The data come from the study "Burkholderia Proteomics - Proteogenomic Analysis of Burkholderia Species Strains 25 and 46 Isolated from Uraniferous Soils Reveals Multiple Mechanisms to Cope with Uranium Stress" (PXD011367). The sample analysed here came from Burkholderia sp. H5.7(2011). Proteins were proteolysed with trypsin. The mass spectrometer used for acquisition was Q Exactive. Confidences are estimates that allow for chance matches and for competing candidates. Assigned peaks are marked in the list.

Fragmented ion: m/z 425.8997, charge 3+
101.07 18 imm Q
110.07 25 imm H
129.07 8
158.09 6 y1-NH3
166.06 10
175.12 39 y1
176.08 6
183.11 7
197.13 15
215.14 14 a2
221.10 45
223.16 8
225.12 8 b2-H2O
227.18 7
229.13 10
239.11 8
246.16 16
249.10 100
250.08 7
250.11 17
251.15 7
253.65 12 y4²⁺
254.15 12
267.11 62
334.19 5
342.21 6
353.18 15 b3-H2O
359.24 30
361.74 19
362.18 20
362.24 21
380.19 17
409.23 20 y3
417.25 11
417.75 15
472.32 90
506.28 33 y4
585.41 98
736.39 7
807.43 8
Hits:
- ELQVAGATPPHR [90%]
Chemical formula: C55H90N18O17; Precursor mass error: +3.2 ppm; Explained intensity: 22%; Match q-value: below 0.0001; Residues whose order the peaks leave open: E1-T8, P10-H11
Apparently also in the isolation window: EHILLAR/2 at m/z 426.26, with y2 = 246.16, b2 = 267.11, y3 = 359.24, b3 = 380.19, y4 = 472.32, y5 = 585.41